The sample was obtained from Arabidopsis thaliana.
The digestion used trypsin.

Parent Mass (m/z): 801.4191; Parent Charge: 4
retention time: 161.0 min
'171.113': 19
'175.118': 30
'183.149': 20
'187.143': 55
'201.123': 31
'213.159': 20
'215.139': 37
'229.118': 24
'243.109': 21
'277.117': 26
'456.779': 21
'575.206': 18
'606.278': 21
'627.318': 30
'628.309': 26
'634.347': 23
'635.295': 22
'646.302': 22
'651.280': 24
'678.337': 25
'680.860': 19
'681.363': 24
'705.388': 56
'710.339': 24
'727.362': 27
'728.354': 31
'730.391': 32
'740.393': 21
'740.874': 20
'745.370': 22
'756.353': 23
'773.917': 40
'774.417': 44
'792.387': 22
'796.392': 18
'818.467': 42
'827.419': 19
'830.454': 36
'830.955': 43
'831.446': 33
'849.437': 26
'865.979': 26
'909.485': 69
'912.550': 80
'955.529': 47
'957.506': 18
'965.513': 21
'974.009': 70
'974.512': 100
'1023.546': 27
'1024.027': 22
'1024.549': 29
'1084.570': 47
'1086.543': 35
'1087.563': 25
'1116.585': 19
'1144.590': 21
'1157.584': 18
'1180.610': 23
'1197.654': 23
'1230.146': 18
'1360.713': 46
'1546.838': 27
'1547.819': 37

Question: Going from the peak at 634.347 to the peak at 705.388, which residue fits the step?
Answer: Observed 71.041, residue mass 71.037, matched to alanine (A).

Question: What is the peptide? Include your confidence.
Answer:
1) TLESNTVVAGGGAVESALSVYLEHLATTLGSR | 99%

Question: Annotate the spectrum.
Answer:
  171.113 internal VA
  175.118 y1
  187.143 a2
  201.123 internal TV
  215.139 b2
  229.118 internal VE
  243.109 internal AGGG
  634.347 y6
  646.302 b6
  680.860 y12++
  681.363 y12++ isotope
  705.388 y7
  727.362 b7-H2O
  728.354 b7-NH3
  730.391 y13++
  745.370 b7
  773.917 y14++
  774.417 y14++ isotope
  818.467 y8
  827.419 b8-NH3
  830.454 y15++
  830.955 y15++ isotope
  865.979 y16++
  909.485 y17++
  955.529 y9
  965.513 y18-NH3++
  974.009 y18++
  974.512 y18++ isotope
  1023.546 y19++
  1084.570 y10
  1086.543 b12
  1087.563 y21++
  1144.590 y23++
  1157.584 b13
  1180.610 y11-NH3
  1197.654 y11
  1360.713 y12
  1546.838 y14